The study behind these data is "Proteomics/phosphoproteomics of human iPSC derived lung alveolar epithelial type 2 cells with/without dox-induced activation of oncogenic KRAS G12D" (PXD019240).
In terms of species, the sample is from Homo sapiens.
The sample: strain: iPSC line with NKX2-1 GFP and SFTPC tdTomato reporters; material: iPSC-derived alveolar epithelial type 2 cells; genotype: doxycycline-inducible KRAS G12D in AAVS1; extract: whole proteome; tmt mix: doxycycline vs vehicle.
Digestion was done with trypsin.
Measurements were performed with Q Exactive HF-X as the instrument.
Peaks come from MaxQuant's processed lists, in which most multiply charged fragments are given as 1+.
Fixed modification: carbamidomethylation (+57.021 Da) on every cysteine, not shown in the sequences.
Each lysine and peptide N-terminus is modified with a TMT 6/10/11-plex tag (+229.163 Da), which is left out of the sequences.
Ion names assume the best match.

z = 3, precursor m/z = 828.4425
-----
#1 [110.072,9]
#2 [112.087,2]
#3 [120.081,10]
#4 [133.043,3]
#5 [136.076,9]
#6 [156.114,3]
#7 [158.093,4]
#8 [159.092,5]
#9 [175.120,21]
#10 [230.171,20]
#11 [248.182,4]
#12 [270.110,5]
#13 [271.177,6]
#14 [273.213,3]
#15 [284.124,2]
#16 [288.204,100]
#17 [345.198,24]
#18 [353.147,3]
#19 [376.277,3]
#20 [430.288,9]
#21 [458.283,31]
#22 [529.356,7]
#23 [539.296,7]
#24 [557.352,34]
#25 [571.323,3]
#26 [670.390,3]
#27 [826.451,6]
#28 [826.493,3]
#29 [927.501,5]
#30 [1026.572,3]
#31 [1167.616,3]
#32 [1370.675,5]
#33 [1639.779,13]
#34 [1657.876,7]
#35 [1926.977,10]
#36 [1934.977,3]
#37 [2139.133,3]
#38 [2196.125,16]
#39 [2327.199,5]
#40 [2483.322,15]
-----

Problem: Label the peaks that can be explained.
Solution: 112.087: imm R-NH3, 133.043: imm C(cam), 158.093: y1-NH3, 175.120: y1, 230.171: intact tag, 270.110: int PGD, 271.177: y2-NH3, 284.124: int PAD, 288.204: y2, 345.198: b1, 430.288: a2, 458.283: b2, 529.356: a3, 557.352: b3, 571.323: y5, 670.390: y6, 826.451: b6, 826.493: y7, 927.501: b7, 1026.572: b8, 1167.616: y11-NH3, 1657.876: y15, 1926.977: y18, 2139.133: y20, 2196.125: b19, 2483.322: prec

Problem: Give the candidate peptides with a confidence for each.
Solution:
* DLVPGDTVCLSVGDRVPADLR: 99%

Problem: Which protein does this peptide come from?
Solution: Calcium-transporting ATPase type 2C member 1 (ATP2C1, P98194), residues 154 to 174.

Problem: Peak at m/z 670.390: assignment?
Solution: That peak, m/z 670.390, is y6: the last 6 residues (VPADLR), charge 1+.